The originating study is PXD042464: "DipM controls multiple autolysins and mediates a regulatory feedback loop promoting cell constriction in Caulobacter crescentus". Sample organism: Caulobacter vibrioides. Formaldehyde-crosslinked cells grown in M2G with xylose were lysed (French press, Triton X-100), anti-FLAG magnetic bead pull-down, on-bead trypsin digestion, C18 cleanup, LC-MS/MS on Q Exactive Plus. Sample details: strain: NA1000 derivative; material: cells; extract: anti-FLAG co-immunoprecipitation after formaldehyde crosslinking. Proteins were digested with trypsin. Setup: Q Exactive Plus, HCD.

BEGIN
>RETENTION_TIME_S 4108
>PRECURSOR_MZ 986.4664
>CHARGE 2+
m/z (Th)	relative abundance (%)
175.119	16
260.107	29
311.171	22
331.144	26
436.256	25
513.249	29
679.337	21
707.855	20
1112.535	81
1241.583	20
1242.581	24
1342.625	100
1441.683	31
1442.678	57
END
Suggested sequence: AGMASLVTEGDFDLEAFAK (0.90)
Precursor error: -5.7 ppm; Matched intensity: 73%; Backbone bonds with an ion: 7 of 18; Protein's organism: Caulobacter vibrioides; Neutral mass: 1970.918 Da; Order taken from the database: A1-M3, S5-L6, G10-E15, A16-K19
Explained peaks: 260.107: b3 | 331.144: b4 | 436.256: y4 | 513.249: b6-18 | 1112.535: y10 | 1241.583: y11 | 1242.581: y11 isotope | 1342.625: y12 | 1441.683: y13